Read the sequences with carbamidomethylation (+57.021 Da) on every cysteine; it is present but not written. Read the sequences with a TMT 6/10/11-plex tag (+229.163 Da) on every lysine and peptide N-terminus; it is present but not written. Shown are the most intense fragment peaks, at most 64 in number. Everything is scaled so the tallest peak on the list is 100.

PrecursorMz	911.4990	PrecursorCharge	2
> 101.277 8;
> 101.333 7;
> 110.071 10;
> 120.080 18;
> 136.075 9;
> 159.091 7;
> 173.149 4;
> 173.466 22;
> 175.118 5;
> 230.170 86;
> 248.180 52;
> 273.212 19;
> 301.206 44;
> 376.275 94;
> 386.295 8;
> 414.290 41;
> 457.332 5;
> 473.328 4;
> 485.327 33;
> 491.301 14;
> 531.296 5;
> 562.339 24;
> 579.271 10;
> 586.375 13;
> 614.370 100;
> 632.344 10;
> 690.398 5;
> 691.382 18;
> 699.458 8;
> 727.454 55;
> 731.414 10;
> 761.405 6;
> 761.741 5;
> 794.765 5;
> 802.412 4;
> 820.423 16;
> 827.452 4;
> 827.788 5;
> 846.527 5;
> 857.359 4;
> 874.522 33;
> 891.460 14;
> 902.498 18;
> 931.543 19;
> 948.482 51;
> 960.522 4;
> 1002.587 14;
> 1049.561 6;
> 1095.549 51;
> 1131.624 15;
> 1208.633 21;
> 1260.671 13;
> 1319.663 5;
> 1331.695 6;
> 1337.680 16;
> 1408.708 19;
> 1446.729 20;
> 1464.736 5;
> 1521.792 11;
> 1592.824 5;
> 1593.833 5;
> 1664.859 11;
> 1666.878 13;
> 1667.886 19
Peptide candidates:
#1 ALAEIFGAEEADK (prob. 0.99)
Precursor error: -5.0 ppm; Intensity explained: 78%; Backbone bonds with an ion: 12 of 12; Neutral mass: 1820.983 Da
Interpreted peaks: 614.370 (b4), 376.275 (y1), 230.170 (whole tag), 727.454 (b5), 948.482 (y7), 1095.549 (y8), 301.206 (b1), 414.290 (b2), 485.327 (b3), 874.522 (b6), 562.339 (y3), 1208.633 (y9), 1446.729 (b12), 273.212 (a1), 931.543 (b7), 1408.708 (y11), 120.080 (imm F), 691.382 (y4), 902.498 (precursor-18^2+), 1337.680 (y10), 820.423 (y5), 1131.624 (b9), 1002.587 (b8), 491.301 (y2), 891.460 (y6), 586.375 (a4), 1260.671 (b10), 1521.792 (y12), 699.458 (a5), 386.295 (a2), 1331.695 (b11), 761.405 (y12^2+), 457.332 (a3), 846.527 (a6), 1319.663 (y10-18), 802.412 (y5-18)

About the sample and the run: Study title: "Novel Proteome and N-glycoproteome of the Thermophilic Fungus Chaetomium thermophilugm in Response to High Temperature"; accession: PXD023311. The sample originates from Thermochaetoides thermophila. Sample details: strain: CGMCC 3.17990; material: mycelium; medium: CCM medium; time: 3 days growth; temperature: 30, 50 and 55 °C mixed in one TMT set; fraction: 9. Cleaved with trypsin. Mass spectrometer: Q Exactive Plus. Fragmentation method: HCD.